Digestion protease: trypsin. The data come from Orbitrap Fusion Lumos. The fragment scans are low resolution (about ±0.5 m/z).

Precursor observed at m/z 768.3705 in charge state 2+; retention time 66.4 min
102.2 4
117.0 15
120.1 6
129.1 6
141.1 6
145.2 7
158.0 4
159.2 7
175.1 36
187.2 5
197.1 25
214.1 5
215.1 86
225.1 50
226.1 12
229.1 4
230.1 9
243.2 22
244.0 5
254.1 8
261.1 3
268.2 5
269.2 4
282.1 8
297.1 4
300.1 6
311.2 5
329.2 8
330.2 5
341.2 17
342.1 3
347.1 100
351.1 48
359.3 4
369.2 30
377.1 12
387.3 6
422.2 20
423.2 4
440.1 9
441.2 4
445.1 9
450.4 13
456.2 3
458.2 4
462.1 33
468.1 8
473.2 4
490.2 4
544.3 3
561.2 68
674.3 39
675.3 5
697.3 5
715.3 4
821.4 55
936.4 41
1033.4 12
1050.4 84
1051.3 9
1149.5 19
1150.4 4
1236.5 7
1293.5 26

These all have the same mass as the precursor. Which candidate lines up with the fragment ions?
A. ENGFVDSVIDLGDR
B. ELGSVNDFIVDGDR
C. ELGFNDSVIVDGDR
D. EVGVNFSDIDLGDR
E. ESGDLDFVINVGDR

B = ELGSVNDFIVDGDR. Matched b and y ions by option: 3 for A, 15 for B, 10 for C, 3 for D and 2 for E.

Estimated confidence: 99%
Annotation:
mz,ion
175.1,y1
347.1,y3
462.1,y4
561.2,y5
674.3,y6
821.4,y7
936.4,y8
1050.4,y9
1149.5,y10
1236.5,y11
1293.5,y12
243.2,b2
300.1,b3
387.3,b4
715.3,b7
158.0,y1-NH3
329.2,y3-H2O
445.1,y4-NH3
544.3,y5-NH3
1033.4,y9-NH3
225.1,b2-H2O
282.1,b3-H2O
369.2,b4-H2O
468.1,b5-H2O
697.3,b7-H2O
215.1,a2
458.2,a5
120.1,imm. F
675.3,y6 13C
1051.3,y9 13C
1150.4,y10 13C